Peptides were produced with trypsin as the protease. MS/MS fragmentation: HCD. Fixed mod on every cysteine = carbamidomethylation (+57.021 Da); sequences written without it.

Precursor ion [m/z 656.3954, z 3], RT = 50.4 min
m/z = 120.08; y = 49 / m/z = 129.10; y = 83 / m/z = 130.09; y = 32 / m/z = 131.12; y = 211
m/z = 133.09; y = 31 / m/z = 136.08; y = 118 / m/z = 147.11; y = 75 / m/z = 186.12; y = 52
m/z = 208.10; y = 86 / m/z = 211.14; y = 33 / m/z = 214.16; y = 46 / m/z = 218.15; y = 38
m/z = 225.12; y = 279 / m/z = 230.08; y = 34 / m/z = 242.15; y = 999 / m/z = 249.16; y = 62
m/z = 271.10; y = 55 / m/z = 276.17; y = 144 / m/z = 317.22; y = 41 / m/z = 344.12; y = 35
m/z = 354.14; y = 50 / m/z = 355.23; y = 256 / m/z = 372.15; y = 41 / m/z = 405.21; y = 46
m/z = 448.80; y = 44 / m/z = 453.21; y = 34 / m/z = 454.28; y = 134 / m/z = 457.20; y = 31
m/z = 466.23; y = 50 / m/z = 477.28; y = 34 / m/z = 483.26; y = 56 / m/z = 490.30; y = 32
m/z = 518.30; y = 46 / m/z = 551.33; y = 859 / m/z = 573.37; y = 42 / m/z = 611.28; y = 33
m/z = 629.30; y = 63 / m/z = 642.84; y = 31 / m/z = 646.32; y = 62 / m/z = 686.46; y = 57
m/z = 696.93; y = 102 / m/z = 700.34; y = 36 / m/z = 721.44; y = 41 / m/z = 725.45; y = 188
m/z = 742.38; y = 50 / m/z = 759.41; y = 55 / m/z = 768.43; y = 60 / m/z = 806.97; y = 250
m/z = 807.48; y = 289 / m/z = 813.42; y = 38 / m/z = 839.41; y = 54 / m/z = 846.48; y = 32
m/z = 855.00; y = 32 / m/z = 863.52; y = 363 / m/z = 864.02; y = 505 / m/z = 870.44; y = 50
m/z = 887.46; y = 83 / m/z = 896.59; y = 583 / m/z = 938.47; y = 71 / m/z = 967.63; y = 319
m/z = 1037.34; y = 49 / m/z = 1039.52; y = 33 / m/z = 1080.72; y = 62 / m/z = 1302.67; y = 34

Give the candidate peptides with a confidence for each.
LQLYGPTNIAPIIQKVAK (confidence 99%)

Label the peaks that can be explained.
y1 at 147.11 | y2 at 218.15 | y3 at 317.22 | y5 at 573.37 | y6 at 686.46 | y8 at 896.59 | y8^2 at 448.80 | y9 at 967.63 | y10 at 1080.72 | y13^2 at 696.93 | y14^2 at 725.45 | y15^2 at 806.97 | y16^2 at 863.52 | b2 at 242.15 | b3 at 355.23 | b4 at 518.30 | b8 at 887.46 | y1-H2O at 129.10 | y1-NH3 at 130.09 | y16-NH3^2 at 855.00 | b2-NH3 at 225.12 | b8-NH3 at 870.44 | a2 at 214.16 | a4 at 490.30 | int. PI at 211.14 | int. QLY at 405.21 | imm. Y at 136.08 | y15^2 13C at 807.48 | y16^2 13C at 864.02

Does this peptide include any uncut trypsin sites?
The number of missed sites is 1: after K15.

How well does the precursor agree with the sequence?
Against the calculated m/z of 656.3945, the error is +1.4 ppm.

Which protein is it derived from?
Copine-4 (CPNE4, Q96A23), residues 405 to 422.